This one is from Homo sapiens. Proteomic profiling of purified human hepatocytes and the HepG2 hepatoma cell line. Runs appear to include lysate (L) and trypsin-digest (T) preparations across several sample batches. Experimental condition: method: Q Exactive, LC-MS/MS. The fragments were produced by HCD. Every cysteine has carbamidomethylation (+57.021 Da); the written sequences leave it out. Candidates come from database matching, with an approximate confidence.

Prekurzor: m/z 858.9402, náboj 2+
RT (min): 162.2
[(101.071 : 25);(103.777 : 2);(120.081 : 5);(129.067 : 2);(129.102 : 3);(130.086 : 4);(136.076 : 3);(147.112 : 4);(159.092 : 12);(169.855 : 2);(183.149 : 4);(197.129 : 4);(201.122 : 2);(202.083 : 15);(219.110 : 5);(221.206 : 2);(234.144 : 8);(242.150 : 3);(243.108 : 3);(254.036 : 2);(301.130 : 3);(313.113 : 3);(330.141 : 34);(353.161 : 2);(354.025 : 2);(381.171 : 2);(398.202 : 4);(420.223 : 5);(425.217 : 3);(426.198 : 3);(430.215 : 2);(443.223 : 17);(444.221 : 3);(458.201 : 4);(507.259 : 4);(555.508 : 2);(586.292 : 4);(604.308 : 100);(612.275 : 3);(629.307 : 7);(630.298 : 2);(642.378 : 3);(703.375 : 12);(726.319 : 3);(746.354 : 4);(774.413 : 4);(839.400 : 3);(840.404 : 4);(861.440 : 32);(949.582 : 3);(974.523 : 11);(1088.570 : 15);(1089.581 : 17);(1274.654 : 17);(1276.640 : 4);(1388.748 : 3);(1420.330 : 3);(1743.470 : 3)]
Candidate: SNQLWNISAVPSWSK (confidence 99%)
Mods: none
Molecular formula: C78H117N21O23
Calculated monoisotopic mass: 1715.8631 Da
Precursor error: +1.6 ppm
Species: Homo sapiens
Measured neutral mass: 1715.866 Da
Identified fragments: 147.112 (y1) | 234.144 (y2) | 420.223 (y3) | 507.259 (y4) | 604.308 (y5) | 703.375 (y6) | 774.413 (y7) | 861.440 (y8) | 974.523 (y9) | 1088.570 (y10) | 1274.654 (y11) | 202.083 (b2) | 330.141 (b3) | 443.223 (b4) | 629.307 (b5) | 129.102 (y1-H2O) | 130.086 (y1-NH3) | 586.292 (y5-H2O) | 313.113 (b3-NH3) | 425.217 (b4-H2O) | 426.198 (b4-NH3) | 612.275 (b5-NH3) | 726.319 (b6-NH3) | 839.400 (b7-NH3) | 197.129 (internal VP) | 201.122 (internal IS) | 242.150 (internal QL) | 243.108 (internal NQ) | 301.130 (internal WN) | 458.201 (internal PSWS) | 101.071 (immonium Q) | 159.092 (immonium W) | 1089.581 (y10 iso1)